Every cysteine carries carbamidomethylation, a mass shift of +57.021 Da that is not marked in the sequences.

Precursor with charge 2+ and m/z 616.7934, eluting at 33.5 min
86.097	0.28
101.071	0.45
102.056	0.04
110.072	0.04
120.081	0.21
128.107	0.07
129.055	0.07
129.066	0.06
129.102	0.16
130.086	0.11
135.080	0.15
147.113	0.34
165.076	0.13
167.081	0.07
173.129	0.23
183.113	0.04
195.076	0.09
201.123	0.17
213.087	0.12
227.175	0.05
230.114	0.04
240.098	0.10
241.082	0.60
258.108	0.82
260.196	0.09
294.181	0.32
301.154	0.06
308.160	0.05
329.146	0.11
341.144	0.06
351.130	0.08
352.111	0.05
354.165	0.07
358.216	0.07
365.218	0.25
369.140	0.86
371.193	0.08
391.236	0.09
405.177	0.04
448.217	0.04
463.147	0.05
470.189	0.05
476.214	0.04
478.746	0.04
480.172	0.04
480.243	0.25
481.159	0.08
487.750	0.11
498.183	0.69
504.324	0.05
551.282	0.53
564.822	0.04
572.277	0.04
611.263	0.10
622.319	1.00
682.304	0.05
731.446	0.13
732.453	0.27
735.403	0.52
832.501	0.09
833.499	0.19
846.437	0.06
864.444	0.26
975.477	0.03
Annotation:
147.113 → y1
294.181 → y2
365.218 → y3
480.243 → y4
551.282 → y5
622.319 → y6
735.403 → y7
864.444 → y8
241.082 → b2
369.140 → b3
498.183 → b4
611.263 → b5
682.304 → b6
129.102 → y1-H2O
130.086 → y1-NH3
846.437 → y8-H2O
975.477 → y9-NH3
487.750 → y9-H2O 2+
351.130 → b3-H2O
352.111 → b3-NH3
480.172 → b4-H2O
481.159 → b4-NH3
213.087 → a2
341.144 → a3
470.189 → a4
230.114 → internal-EQ-CO
240.098 → internal-EQ-H2O
258.108 → internal-EQ
329.146 → internal-AADA
371.193 → internal-QEL
405.177 → internal-ADAF
86.097 → L/I immonium
101.071 → Q immonium
102.056 → E immonium
120.081 → F immonium
Best candidate: [-17.0265]-QEQELAADAFK (confidence 99%)
Modifications: cyclisation to pyroglutamate on the N-terminus
Formula: C54H81N13O20
Theoretical neutral mass: 1231.5721 Da
Error: +0.1 ppm
Explained intensity: 78%
Cleavages seen: 9 of 10
Residues the ladder does not order: Q1-E2

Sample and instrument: Origin (species): Homo sapiens. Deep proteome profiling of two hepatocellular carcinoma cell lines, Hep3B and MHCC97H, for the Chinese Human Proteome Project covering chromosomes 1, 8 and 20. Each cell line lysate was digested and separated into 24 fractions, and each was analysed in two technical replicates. Recorded for this sample: run type: fraction series; strain: Hep3B; material: cells; health: hepatocellular carcinoma; method: Q Exactive, data-dependent LC-MS/MS; fraction: fraction 18. MS/MS fragmentation: HCD.